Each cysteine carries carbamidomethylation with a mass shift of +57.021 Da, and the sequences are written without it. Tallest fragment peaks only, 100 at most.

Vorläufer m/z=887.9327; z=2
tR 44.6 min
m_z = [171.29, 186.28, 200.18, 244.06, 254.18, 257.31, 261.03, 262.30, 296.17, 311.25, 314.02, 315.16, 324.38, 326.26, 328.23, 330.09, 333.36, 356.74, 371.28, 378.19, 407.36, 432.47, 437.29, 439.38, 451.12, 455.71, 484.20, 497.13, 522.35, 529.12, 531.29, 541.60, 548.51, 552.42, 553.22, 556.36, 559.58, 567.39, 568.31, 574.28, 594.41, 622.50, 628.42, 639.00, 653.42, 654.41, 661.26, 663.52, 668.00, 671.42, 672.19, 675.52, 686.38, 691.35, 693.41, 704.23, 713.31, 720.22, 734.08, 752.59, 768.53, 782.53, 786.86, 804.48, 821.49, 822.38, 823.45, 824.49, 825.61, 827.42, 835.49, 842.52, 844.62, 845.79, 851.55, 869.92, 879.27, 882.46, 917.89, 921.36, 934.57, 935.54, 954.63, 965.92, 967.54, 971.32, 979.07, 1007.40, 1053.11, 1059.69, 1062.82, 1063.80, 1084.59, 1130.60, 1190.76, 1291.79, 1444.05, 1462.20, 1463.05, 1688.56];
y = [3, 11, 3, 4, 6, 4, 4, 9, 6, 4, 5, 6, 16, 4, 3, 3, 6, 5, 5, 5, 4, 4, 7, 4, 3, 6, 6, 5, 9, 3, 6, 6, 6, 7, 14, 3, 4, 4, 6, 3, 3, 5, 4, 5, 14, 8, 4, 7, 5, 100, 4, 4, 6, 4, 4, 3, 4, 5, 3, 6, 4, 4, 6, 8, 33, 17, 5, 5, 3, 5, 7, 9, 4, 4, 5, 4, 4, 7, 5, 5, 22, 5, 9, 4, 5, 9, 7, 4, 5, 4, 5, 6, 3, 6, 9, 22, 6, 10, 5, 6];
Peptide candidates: {"NAQGLTQQIGTDSQADK": "99%"}
PTMs: none; Chemical formula: C71H119N23O30; Monoisotopic mass: 1773.8493 Da; Mass error: +0.9 ppm; From protein: Uncharacterized protein (DR_0540, Q9RWX5); Species: Deinococcus radiodurans; Order not fixed by the main ion series: N1-A2, Q3-G4, G10-T11, S13-Q14, D16-K17
Annotated peaks:
- 262.30: y2
- 333.36: y3
- 548.51: y5
- 663.52: y6
- 821.49: y8
- 934.57: y9
- 1062.82: y10
- 1190.76: y11
- 1291.79: y12
- 186.28: b2
- 371.28: b4
- 954.63: b9
- 804.48: y8-NH3
- 567.39: b6-H2O
- 822.38: y8 isotope
- 935.54: y9 isotope

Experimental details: Species of origin: Deinococcus radiodurans R1 = ATCC 13939 = DSM 20539. The study searches for proteins in Deinococcus radiodurans that preferentially bind RNA carrying the oxidative lesion 8-oxoG. Whole-cell lysates were pulled down with biotinylated RNA oligonucleotides carrying 8-oxoG or unmodified guanine, and the bound proteins were identified by LC-MS/MS and compared between the two baits. Conditions of this sample: strain: R1 (ATCC 13939); material: whole-cell lysate; genotype: wild type; treatment: 8-oxoG-modified RNA bait; medium: TGY; time: harvested at OD600 0.8; extract: RNA affinity pull-down eluate. Proteins were proteolysed with trypsin. Frag. method: HCD. Fragment masses are of low resolution, good to about 0.5 m/z.